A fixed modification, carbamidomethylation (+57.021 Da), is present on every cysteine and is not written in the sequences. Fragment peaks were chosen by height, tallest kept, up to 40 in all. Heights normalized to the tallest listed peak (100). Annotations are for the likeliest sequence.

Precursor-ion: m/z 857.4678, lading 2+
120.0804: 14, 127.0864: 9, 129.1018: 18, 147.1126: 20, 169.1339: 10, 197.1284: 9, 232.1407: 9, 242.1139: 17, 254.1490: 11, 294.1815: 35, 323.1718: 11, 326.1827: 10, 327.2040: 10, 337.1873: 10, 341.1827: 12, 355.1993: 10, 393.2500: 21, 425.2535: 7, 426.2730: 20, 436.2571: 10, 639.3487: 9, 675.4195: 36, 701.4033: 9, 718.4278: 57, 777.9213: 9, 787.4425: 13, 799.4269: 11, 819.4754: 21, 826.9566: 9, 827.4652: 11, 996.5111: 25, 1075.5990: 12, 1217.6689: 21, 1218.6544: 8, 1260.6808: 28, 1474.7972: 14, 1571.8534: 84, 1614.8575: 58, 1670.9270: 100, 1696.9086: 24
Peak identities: no assignments
Peptide: no peptide assigned

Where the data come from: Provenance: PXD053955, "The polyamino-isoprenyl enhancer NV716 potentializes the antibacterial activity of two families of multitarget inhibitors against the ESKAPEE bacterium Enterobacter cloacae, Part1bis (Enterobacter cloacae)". The biological material was derived from Enterobacter cloacae. Experimental condition: strain: ATCC 23355; material: cell lysate; extract: streptavidin enrichment of click-labelled proteins. Digested with trypsin. Instrument used: Q Exactive Plus. These are deconvoluted peaks, so an ion of higher charge, the precursor included, can appear at its 1+ m/z.